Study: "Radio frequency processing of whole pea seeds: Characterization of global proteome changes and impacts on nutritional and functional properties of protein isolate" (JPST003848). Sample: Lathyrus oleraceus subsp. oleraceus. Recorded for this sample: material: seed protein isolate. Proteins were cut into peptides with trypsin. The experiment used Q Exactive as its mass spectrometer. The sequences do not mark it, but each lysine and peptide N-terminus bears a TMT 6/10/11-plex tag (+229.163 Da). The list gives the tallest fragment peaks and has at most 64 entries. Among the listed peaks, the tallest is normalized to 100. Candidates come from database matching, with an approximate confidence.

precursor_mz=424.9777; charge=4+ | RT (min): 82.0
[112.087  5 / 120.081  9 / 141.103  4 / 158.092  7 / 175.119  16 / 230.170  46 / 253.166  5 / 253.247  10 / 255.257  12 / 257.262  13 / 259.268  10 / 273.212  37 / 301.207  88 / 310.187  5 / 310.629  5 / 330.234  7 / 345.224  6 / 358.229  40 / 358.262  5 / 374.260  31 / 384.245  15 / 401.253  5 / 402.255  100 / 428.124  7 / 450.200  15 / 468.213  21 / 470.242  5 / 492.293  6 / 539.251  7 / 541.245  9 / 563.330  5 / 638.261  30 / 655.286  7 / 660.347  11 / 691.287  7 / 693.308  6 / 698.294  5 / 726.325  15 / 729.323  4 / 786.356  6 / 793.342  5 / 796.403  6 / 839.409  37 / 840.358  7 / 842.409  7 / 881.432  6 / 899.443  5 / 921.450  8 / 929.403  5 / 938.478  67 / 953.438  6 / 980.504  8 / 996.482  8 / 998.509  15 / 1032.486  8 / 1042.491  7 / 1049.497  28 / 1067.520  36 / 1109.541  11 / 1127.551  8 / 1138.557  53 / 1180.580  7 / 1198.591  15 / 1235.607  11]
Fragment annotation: -
Match: no peptide assigned
Measured neutral mass: 1695.882 Da